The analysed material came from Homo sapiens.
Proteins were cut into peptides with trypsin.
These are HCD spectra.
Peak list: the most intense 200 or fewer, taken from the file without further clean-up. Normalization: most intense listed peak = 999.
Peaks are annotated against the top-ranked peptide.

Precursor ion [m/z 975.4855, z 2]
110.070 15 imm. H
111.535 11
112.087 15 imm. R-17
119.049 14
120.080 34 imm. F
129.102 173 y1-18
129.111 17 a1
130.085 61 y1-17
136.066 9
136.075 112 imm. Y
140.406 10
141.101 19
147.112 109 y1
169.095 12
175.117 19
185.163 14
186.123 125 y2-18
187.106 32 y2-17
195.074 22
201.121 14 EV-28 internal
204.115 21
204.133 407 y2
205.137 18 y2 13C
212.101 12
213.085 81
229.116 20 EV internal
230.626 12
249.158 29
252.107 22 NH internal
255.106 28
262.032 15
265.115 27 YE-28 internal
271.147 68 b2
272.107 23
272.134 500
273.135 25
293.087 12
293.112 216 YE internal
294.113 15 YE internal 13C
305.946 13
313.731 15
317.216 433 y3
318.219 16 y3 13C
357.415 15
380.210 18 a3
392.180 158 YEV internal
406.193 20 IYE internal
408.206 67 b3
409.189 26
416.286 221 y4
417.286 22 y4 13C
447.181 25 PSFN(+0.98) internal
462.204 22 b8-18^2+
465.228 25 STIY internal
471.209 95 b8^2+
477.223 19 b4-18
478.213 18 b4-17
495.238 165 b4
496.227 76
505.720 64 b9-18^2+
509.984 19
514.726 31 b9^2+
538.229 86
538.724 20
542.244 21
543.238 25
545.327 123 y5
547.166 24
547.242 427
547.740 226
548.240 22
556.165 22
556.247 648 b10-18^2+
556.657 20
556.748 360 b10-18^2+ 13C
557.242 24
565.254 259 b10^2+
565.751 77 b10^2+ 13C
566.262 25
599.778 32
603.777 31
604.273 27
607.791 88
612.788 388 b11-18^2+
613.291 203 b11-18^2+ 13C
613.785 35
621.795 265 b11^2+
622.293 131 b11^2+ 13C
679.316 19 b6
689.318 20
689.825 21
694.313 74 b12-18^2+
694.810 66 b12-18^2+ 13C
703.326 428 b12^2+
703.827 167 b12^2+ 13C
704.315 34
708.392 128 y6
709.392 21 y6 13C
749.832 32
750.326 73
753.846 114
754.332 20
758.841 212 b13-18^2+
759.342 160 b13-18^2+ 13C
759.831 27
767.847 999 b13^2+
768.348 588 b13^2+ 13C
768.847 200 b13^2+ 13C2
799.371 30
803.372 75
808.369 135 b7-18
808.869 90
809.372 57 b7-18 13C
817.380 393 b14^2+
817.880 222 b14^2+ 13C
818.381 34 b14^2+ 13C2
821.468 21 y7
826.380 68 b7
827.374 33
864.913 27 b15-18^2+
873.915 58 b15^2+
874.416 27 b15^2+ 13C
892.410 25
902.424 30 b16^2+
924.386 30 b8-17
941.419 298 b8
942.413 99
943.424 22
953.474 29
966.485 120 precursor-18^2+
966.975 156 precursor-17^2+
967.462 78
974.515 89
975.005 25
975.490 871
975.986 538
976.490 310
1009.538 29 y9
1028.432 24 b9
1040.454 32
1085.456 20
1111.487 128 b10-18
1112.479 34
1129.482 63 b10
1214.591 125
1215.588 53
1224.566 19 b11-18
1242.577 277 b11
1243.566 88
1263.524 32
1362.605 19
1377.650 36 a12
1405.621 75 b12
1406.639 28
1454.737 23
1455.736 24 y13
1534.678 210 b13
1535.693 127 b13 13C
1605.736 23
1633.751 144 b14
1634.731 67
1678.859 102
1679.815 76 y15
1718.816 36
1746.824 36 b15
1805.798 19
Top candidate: RNHSPSFN(+0.98)STIYEVIGK [confident]
Theoretical neutral mass: 1948.9643 Da
Matched intensity: 67%
Bonds covered: 14 of 16
Neutral mass: 1948.956 Da
Order not fixed by the main ion series: R1-N2, P5-S6